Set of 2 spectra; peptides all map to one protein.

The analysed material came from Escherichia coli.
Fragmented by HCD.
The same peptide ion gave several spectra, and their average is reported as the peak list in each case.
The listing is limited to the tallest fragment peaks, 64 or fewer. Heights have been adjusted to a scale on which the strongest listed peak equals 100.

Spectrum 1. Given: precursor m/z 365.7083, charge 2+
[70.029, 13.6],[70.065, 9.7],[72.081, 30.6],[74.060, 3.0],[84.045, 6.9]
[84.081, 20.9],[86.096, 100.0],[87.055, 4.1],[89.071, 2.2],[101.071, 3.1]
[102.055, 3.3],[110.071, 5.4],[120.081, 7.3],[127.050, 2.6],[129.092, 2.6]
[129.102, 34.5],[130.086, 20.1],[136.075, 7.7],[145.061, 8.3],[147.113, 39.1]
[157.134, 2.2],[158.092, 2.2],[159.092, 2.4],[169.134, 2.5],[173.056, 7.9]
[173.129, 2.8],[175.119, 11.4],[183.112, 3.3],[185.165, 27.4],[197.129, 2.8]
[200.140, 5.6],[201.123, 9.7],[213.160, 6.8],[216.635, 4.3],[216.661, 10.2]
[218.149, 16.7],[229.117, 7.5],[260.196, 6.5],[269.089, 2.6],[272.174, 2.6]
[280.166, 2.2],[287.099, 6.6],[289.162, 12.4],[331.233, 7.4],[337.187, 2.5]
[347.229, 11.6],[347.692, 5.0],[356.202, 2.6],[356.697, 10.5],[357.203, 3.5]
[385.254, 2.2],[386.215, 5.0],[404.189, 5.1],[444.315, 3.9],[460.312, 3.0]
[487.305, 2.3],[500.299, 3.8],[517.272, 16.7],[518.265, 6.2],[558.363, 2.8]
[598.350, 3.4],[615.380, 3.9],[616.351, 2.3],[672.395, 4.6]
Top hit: N(+0.98)GNILAK (99%)
Ions assigned: {"y1": 147.113, "y2": 218.149, "y3": 331.233, "y4": 444.315, "y5": 558.363, "y6": 615.380, "b2": 173.056, "b3": 287.099, "y1-H2O": 129.102, "y1-NH3": 130.086, "y2-H2O": 200.140, "y2-NH3": 201.123, "y6-NH3": 598.350, "b3-H2O": 269.089, "a2": 145.061, "p-H2O 2+": 356.697, "imm K-NH3": 84.081, "imm L/I": 86.096, "imm N": 87.055, "p-H2O 2+ M+1": 357.203}

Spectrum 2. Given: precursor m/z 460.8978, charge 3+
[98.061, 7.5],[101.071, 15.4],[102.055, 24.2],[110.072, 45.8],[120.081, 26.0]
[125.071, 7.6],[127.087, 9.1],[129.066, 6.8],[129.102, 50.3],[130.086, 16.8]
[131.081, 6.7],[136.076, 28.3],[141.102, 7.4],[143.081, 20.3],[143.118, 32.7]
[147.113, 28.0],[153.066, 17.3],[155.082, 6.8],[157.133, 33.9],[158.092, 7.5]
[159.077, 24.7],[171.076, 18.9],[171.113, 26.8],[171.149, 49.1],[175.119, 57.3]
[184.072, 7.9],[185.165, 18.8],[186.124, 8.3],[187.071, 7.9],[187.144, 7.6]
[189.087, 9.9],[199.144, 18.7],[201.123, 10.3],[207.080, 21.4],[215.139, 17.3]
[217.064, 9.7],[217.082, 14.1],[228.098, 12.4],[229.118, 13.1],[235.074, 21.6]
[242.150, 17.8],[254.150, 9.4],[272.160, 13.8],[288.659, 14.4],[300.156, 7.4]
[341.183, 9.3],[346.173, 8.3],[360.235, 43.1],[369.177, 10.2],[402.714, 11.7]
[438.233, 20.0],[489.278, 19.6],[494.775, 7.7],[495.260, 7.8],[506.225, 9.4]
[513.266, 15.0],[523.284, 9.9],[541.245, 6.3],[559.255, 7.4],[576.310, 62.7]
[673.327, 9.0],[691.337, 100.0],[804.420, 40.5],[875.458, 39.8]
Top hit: M(+15.99)STGLALDSEGKR (99%)
Ions assigned: {"y1": 175.119, "y3": 360.235, "y4": 489.278, "y5": 576.310, "y5 2+": 288.659, "y6": 691.337, "y6 2+": 346.173, "y7": 804.420, "y7 2+": 402.714, "y8": 875.458, "y8 2+": 438.233, "y9 2+": 494.775, "y10 2+": 523.284, "b2": 235.074, "b5": 506.225, "y1-NH3": 158.092, "y6-H2O": 673.327, "b2-CH4SO": 171.076, "b2-H2O": 217.064, "b6-CH4SO": 513.266, "b6-H2O": 559.255, "a2": 207.080, "int. TG-CO": 131.081, "int. GL-CO": 143.118, "int. TG": 159.077, "int. GL": 171.113, "int. GK": 186.124, "int. EG": 187.071, "int. ST": 189.087, "int. LD-CO": 201.123, "int. SE": 217.082, "int. LD": 229.118, "int. GLA": 242.150, "int. TGL-H2O": 254.150, "int. TGL": 272.160, "int. ALD": 300.156, "imm E": 102.055}

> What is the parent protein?
Uncharacterized protein YncE (yncE, P76116).

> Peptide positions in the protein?
MSTGLALDSEGKR (186-198), NGNILAK (262-268).

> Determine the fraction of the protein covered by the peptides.
The peptides include 20 of the 353 residues of the protein (6%).